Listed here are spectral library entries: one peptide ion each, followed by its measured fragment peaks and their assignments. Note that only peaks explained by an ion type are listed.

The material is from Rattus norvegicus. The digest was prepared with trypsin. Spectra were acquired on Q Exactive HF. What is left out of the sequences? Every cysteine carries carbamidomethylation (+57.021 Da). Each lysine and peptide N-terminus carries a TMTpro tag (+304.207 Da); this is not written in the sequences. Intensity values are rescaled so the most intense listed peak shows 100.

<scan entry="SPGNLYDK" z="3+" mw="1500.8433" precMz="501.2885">
<Mz>136.076 251.103 269.125 279.098 305.215 364.252 392.247 451.320 518.325 546.322 566.347 632.369 660.364 729.411 745.453 756.421 773.448</Mz>
<int>61 2 8 2 8 3 49 33 1 26 66 15 100 31 8 8 25</int>
<annotation>"immonium Y" "int. YD-CO" "int. PGN" "int. YD" "whole tag" "a1" "b1" "y1" "a3" "b3" "y2" "a4" "b4" "y3" "a5" "b5-NH3" "b5"</annotation>
</scan>
Assignment confidence: firm

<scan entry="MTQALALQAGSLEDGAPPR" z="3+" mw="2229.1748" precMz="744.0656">
<Mz>175.119 352.198 369.224 497.283 665.362 736.399 741.354 849.482 920.520 998.491 1033.603 1069.528 1180.560 1197.587 2038.062</Mz>
<int>24 11 26 26 27 100 13 45 55 44 13 36 9 16 53</int>
<annotation>"y1" "y3-NH3" "y3" "y5" "b3" "b4" "y7" "b5" "b6" "y10" "b7" "y11" "y12-NH3" "y12" "b18-H2O"</annotation>
</scan>
Assignment confidence: firm

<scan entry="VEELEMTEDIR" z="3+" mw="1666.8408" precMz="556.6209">
<Mz>175.119 288.204 305.215 346.125 376.288 403.231 404.283 532.273 533.324 633.321 634.374 662.369 747.457 764.362 775.453 893.404 904.495</Mz>
<int>18 61 15 4 7 9 27 11 44 37 15 100 6 16 30 7 9</int>
<annotation>"y1" "y2" "whole tag" "int. TED" "a1" "y3" "b1" "y4" "b2" "y5" "a3" "b3" "a4" "y6" "b4" "y7" "b5"</annotation>
</scan>
Assignment confidence: firm

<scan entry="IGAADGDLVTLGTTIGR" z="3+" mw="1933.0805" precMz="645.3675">
<Mz>173.056 175.119 183.113 187.071 187.144 201.123 215.139 232.140 288.083 345.226 359.120 418.299 446.272 475.320 546.357 547.320 586.332 604.341 617.395 699.413 717.426 732.421 789.444 800.463 818.473 886.459 899.531 904.470 917.541 989.559 1017.554 1116.622 1199.660 1217.669</Mz>
<int>2 5 2 4 6 4 2 3 7 2 3 11 4 6 27 8 4 47 21 2 21 13 6 6 55 5 3 100 18 3 23 3 5 3</int>
<annotation>"int. DG" "y1" "int. VT-H2O" "int. AD" "int. TL-CO" "int. VT" "int. TL" "y2" "int. DGD" "y3" "int. ADGD" "b1" "y4" "b2" "b3" "y5" "y6-H2O" "y6" "b4" "y7-H2O" "y7" "b5" "b6" "y8-H2O" "y8" "b7-H2O" "y9-H2O" "b7" "y9" "a8" "b8" "b9" "b10-H2O" "b10"</annotation>
</scan>
Assignment confidence: firm

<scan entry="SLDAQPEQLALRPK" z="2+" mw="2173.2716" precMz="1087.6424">
<Mz>305.215 392.247 505.331 548.373 620.357 691.395 704.474 791.458 819.453 888.595 1001.679 1045.549 1129.738 1355.834 1483.893 1554.929 1626.913 1669.956 1783.041</Mz>
<int>7 13 7 17 40 19 5 9 49 9 8 6 13 100 14 76 16 16 13</int>
<annotation>"whole tag" "b1" "b2" "y2" "b3" "b4" "y3" "a5" "b5" "y5" "y6" "b7" "y7" "y9" "y10" "y11" "b12" "y12" "y13"</annotation>
</scan>
Assignment confidence: firm

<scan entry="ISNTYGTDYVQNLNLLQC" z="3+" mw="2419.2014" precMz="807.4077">
<Mz>136.076 179.048 200.139 228.134 242.150 243.109 289.097 290.081 307.107 341.218 342.177 418.299 437.167 455.261 505.331 619.374 692.427 702.411 720.422 855.490 865.472 883.484 940.506 1023.541 1041.553 1138.569 1156.581 1291.650 1301.632 1319.645 1400.701 1418.714 1660.816 1755.884 1773.898</Mz>
<int>100 52 9 23 10 8 45 40 22 9 11 28 8 8 12 33 12 28 93 9 16 47 28 9 18 26 80 7 19 39 12 29 7 7 16</int>
<annotation>"immonium Y" "y1" "int. VQ-CO" "int. VQ" "int. LQ" "int. QN" "y2-H2O" "y2-NH3" "y2" "int. LNL" "int. VQN" "b1" "int. YGTD" "int. VQNL" "b2" "b3" "a4" "b4-H2O" "b4" "a5" "b5-H2O" "b5" "b6" "b7-H2O" "b7" "b8-H2O" "b8" "a9" "b9-H2O" "b9" "b10-H2O" "b10" "b12" "b13-H2O" "b13"</annotation>
</scan>
Assignment confidence: firm